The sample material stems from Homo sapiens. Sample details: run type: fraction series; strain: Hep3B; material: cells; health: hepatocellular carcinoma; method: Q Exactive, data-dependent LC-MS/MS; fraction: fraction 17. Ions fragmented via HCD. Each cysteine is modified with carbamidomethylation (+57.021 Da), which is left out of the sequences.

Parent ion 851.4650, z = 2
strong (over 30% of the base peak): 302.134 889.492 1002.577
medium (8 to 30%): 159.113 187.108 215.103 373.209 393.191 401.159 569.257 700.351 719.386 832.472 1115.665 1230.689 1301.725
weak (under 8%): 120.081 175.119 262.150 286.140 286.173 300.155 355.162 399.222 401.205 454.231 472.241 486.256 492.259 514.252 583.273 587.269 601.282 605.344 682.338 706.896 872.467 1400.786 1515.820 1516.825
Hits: {"SVDVADLIGLNLVMSR": 0.99}
Modifications: none
Chemical formula: C73H128N20O24S
Theoretical neutral mass: 1700.9131 Da
Error: +1.4 ppm
Matched intensity: 91%
Protein match: BOS complex subunit TMEM147 (TMEM147, Q9BVK8)
Position in protein: 75-90
Organism: Homo sapiens
Precursor neutral mass: 1700.915 Da
Fragment ions: 159.11 a2, 175.12 y1, 187.11 b2, 215.10 internal-VD, 262.15 y2, 286.14 internal-DVA, 300.16 internal-ADL, 302.13 b3, 373.21 a4, 393.19 y3, 399.22 internal-VADL, 401.21 b4, 454.23 b5-H2O, 472.24 b5, 492.26 y4, 569.26 b6-H2O, 587.27 b6, 605.34 y5, 682.34 b7-H2O, 700.35 b7, 719.39 y6, 832.47 y7, 872.47 y8-NH3, 889.49 y8, 1002.58 y9, 1115.67 y10, 1230.69 y11, 1301.73 y12, 1400.79 y13, 1515.82 y14, 1516.83 y14 isotope